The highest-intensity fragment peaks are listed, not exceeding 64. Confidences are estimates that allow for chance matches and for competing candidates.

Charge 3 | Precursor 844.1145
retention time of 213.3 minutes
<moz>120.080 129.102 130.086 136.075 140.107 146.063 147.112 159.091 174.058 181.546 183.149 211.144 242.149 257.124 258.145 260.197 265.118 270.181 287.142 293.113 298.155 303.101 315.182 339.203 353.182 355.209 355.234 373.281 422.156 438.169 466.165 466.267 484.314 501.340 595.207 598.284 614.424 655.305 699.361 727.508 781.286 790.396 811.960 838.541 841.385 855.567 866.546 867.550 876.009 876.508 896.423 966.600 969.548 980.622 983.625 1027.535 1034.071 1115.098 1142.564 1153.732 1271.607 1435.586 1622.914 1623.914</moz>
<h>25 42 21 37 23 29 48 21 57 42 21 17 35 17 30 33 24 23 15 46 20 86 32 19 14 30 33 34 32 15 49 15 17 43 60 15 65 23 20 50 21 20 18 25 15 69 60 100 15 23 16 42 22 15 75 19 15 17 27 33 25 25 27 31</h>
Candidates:
1) GLGILSLK[+56.0262]QQEMMAALTDAIQDK (confidence 0.30)
Observed mass: 2529.322 Da
Marked peaks:
y1-H2O: 129.10
y1-NH3: 130.09
y1: 147.11
y7: 790.40
b8: 838.54
b9: 966.60
y10-H2O: 1027.54

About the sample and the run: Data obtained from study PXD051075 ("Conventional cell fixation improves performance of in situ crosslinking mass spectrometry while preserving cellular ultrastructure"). Species in the dataset: Escherichia coli and Homo sapiens. The sample: strain: A549; material: cells; treatment: no fixation; dose: 1 mM labeling reagent; time: 30 min labeling; medium: Ham's F-12K with 10% FBS. Proteolysis was carried out with trypsin. Run on Orbitrap Eclipse, fragmented with HCD.